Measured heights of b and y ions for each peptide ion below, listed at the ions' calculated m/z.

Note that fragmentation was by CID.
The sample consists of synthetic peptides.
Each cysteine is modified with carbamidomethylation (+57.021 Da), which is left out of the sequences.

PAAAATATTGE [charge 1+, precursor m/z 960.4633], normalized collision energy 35
  311.171:11 = b(4)
  382.208:27 = b(5)
  407.177:7 = y(4)
  478.214:9 = y(5)
  483.256:47 = b(6)
  554.293:67 = b(7)
  579.262:31 = y(6)
  650.299:22 = y(7)
  655.341:60 = b(8)
  721.336:20 = y(8)
  756.389:51 = b(9)
  792.373:18 = y(9)
  813.410:100 = b(10)

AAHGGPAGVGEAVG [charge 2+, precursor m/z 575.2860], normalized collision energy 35
  175.108:1 = y(2)
  432.209:3 = y(5)
  452.717:6 = b(11) 2+
  488.236:60 = b(12) 2+
  531.277:1 = y(6)
  537.770:100 = b(13) 2+
  562.273:3 = b(7)
  588.299:1 = y(7)
  619.295:2 = b(8)
  718.363:14 = b(9)
  775.385:1 = b(10)
  904.427:6 = b(11)
  975.464:19 = b(12)

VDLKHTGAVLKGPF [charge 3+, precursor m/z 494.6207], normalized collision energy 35
  215.103:19 = b(2)
  263.139:6 = y(2)
  281.173:2 = y(5) 2+
  320.160:13 = y(3)
  328.187:3 = b(3)
  330.708:13 = y(6) 2+
  347.698:8 = b(6) 2+
  366.226:2 = y(7) 2+
  376.208:13 = b(7) 2+
  394.737:3 = y(8) 2+
  411.727:31 = b(8) 2+
  445.261:16 = y(9) 2+
  448.255:24 = y(4)
  456.282:19 = b(4)
  461.261:56 = b(9) 2+
  513.790:16 = y(10) 2+
  517.803:10 = b(10) 2+
  561.340:56 = y(5)
  577.838:18 = y(11) 2+
  581.851:11 = b(11) 2+
  593.341:8 = b(5)
  610.362:5 = b(12) 2+
  634.380:100 = y(12) 2+
  658.888:5 = b(13) 2+
  660.408:27 = y(6)
  691.893:69 = y(13) 2+
  694.388:3 = b(6)
  731.445:16 = y(7)
  751.410:3 = b(7)
  788.466:15 = y(8)
  822.447:8 = b(8)
  889.514:3 = y(9)
  1026.573:3 = y(10)
  1034.599:3 = b(10)

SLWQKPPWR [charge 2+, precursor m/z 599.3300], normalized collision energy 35
  201.123:2 = b(2)
  342.203:3 = y(5) 2+
  387.203:8 = b(3)
  458.251:4 = y(3)
  499.272:42 = y(7) 2+
  515.261:9 = b(4)
  555.304:100 = y(4)
  643.356:4 = b(5)
  683.399:23 = y(5)
  740.409:2 = b(6)
  811.457:15 = y(6)
  997.537:5 = y(7)
  1023.541:2 = b(8)

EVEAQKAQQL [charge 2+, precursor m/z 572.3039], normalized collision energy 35
  229.118:3 = b(2)
  260.160:17 = y(2)
  358.161:1 = b(3)
  388.219:5 = y(3)
  429.198:13 = b(4)
  442.727:13 = b(8) 2+
  458.248:3 = y(8) 2+
  459.256:10 = y(4)
  506.757:100 = b(9) 2+
  507.783:14 = y(9) 2+
  557.257:18 = b(5)
  587.351:15 = y(5)
  685.352:10 = b(6)
  715.410:19 = y(6)
  756.389:17 = b(7)
  884.447:51 = b(8)
  1012.506:2 = b(9)
  1014.558:2 = y(9)

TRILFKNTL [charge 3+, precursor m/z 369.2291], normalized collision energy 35
  132.102:6 = y(1)
  233.150:4 = y(2)
  242.666:18 = b(4) 2+
  258.156:12 = b(2)
  311.682:11 = y(5) 2+
  316.200:19 = b(5) 2+
  371.240:4 = b(3)
  424.766:1 = y(7) 2+
  437.269:6 = b(7) 2+
  475.287:17 = y(4)
  484.324:17 = b(4)
  487.793:100 = b(8) 2+
  502.816:7 = y(8) 2+
  622.356:24 = y(5)
  631.393:6 = b(5)

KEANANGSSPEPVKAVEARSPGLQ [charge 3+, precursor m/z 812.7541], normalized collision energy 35
  258.145:2 = b(2)
  260.160:1 = y(2)
  314.656:1 = b(6) 2+
  329.182:3 = b(3)
  386.683:1 = b(8) 2+
  414.235:15 = y(4)
  429.227:1 = y(8) 2+
  443.225:2 = b(4)
  478.762:2 = y(9) 2+
  501.267:9 = y(5)
  514.262:6 = b(5)
  543.247:2 = b(11) 2+
  578.328:19 = y(11) 2+
  591.773:3 = b(12) 2+
  628.305:6 = b(6)
  641.307:6 = b(13) 2+
  657.368:18 = y(6)
  676.388:65 = y(13) 2+
  685.326:4 = b(7)
  705.355:8 = b(14) 2+
  728.405:57 = y(7)
  740.910:48 = y(14) 2+
  772.358:11 = b(8)
  789.436:26 = y(15) 2+
  790.407:43 = b(16) 2+
  832.952:8 = y(16) 2+
  854.929:21 = b(17) 2+
  857.448:68 = y(8)
  859.390:25 = b(9)
  876.468:14 = y(17) 2+
  890.447:8 = b(18) 2+
  904.979:38 = y(18) 2+
  956.443:69 = b(10)
  962.000:43 = y(19) 2+
  968.498:29 = b(19) 2+
  997.519:29 = y(20) 2+
  1012.014:33 = b(20) 2+
  1027.553:99 = y(10)
  1054.540:22 = y(21) 2+
  1060.540:1 = b(21) 2+
  1085.486:67 = b(11)
  1089.051:7 = b(22) 2+
  1090.059:77 = y(22) 2+
  1145.593:100 = b(23) 2+
  1154.580:72 = y(23) 2+
  1155.648:54 = y(11)
  1254.716:4 = y(12)
  1281.607:32 = b(13)
  1351.769:8 = y(13)
  1409.702:2 = b(14)
  1577.865:2 = y(15)
  1579.807:1 = b(16)

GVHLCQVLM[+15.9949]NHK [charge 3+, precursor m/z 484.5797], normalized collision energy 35
  284.172:5 = y(2)
  294.156:22 = b(3)
  329.671:24 = y(5) 2+
  348.168:19 = b(6) 2+
  379.205:8 = y(6) 2+
  398.215:35 = y(3)
  407.240:5 = b(4)
  443.234:3 = y(7) 2+
  454.245:14 = b(8) 2+
  523.250:22 = y(8) 2+
  527.762:8 = b(9) 2+
  545.250:49 = y(4)
  567.271:8 = b(5)
  579.792:92 = y(9) 2+
  648.321:100 = y(10) 2+
  653.313:19 = b(11) 2+
  658.334:89 = y(5)
  695.329:38 = b(6)
  757.403:14 = y(6)
  794.398:30 = b(7)
  907.482:3 = b(8)

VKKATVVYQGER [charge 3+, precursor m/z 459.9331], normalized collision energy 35
  175.119:9 = y(1)
  181.095:2 = y(3) 2+
  228.171:5 = b(2)
  245.124:5 = y(4) 2+
  264.679:2 = b(5) 2+
  304.162:4 = y(2)
  314.213:9 = b(6) 2+
  326.656:34 = y(5) 2+
  356.266:5 = b(3)
  361.183:81 = y(3)
  363.747:41 = b(7) 2+
  376.190:19 = y(6) 2+
  425.725:3 = y(7) 2+
  427.303:7 = b(4)
  445.279:22 = b(8) 2+
  489.242:79 = y(4)
  509.308:25 = b(9) 2+
  511.767:2 = y(9) 2+
  528.350:12 = b(5)
  537.819:2 = b(10) 2+
  575.814:26 = y(10) 2+
  602.340:4 = b(11) 2+
  627.419:41 = b(6)
  639.862:9 = y(11) 2+
  652.305:100 = y(5)
  726.487:32 = b(7)
  751.373:15 = y(6)
  889.551:4 = b(8)

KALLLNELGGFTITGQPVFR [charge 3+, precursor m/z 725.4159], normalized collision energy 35
  313.223:1 = b(3)
  322.187:6 = y(2)
  402.722:4 = y(7) 2+
  426.307:4 = b(4)
  459.264:8 = y(8) 2+
  509.788:6 = y(9) 2+
  518.309:67 = y(4)
  539.392:6 = b(5)
  578.840:5 = b(11) 2+
  583.322:4 = y(10) 2+
  611.833:3 = y(11) 2+
  629.364:31 = b(12) 2+
  640.343:5 = y(12) 2+
  646.367:23 = y(5)
  653.434:3 = b(6)
  685.906:44 = b(13) 2+
  696.885:2 = y(13) 2+
  703.389:100 = y(6)
  736.430:17 = b(14) 2+
  764.940:17 = b(15) 2+
  782.477:4 = b(7)
  804.436:95 = y(7)
  818.428:2 = y(15) 2+
  828.970:79 = b(16) 2+
  874.970:1 = y(16) 2+
  895.561:4 = b(8)
  917.520:20 = y(8)
  927.030:13 = b(18) 2+
  952.583:2 = b(9)
  988.054:1 = y(18) 2+
  1000.564:15 = b(19) 2+
  1009.604:3 = b(10)
  1018.568:8 = y(9)
  1156.672:9 = b(11)
  1257.720:5 = b(12)
  1370.804:3 = b(13)